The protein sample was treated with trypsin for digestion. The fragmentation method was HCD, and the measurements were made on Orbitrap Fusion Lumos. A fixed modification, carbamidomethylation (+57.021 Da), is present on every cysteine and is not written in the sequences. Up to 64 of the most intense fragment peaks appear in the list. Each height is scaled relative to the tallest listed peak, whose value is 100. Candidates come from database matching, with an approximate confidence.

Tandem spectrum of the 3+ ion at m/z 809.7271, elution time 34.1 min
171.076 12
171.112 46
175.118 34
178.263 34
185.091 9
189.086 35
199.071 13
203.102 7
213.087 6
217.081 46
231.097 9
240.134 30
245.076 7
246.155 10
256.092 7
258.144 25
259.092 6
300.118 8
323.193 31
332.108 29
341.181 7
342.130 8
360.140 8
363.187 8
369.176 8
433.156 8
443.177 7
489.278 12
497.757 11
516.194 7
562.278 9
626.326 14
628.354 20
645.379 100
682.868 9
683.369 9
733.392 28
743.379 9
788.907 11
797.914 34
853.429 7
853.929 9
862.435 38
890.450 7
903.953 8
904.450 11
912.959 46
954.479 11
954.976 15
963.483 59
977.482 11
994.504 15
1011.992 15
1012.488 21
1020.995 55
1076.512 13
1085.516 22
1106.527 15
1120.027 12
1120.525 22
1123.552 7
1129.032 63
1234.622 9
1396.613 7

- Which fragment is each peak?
  171.112 [b2], 175.118 [y1], 185.091 [int(TT-H2O)], 189.086 [int(SE-CO)], 199.071 [int(SE-H2O)], 203.102 [int(TT)], 213.087 [int(TE-H2O)], 217.081 [int(SE)], 231.097 [int(TE)], 240.134 [b3-H2O], 245.076 [int(ED)], 246.155 [y2], 258.144 [b3], 259.092 [int(EE)], 323.193 [y6++], 332.108 [int(SED)], 342.130 [int(TEE-H2O)], 360.140 [int(TEE)], 369.176 [b4-H2O], 433.156 [int(SEDT)], 497.757 [y9++], 562.278 [y10++], 626.326 [y11++], 628.354 [y6-NH3], 645.379 [y6], 682.868 [y12++], 683.369 [y12++ 13C], 733.392 [y13++], 743.379 [y7-NH3], 788.907 [y14-H2O++], 797.914 [y14++], 853.429 [y15-H2O++], 853.929 [y15-NH3++], 862.435 [y15++], 890.450 [y8-NH3], 903.953 [y16-H2O++], 904.450 [y16-NH3++], 912.959 [y16++], 954.479 [y17-H2O++], 954.976 [y17-NH3++], 963.483 [y17++], 977.482 [y9-NH3], 994.504 [y9], 1011.992 [y18-H2O++], 1012.488 [y18-NH3++], 1020.995 [y18++], 1076.512 [y19-H2O++], 1085.516 [y19++], 1106.527 [y10-NH3], 1120.027 [y20-H2O++], 1120.525 [y20-NH3++], 1123.552 [y10], 1129.032 [y20++], 1234.622 [y11-NH3]

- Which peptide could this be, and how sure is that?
  GLSEDTTEETLKESFDGSVRAR
Certainty: very high

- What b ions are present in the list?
  b2 and b3.

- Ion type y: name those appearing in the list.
  y1, y2, y6, y9, y10, y11, y12, y13, y14, y15, y16, y17, y18, y19 and y20.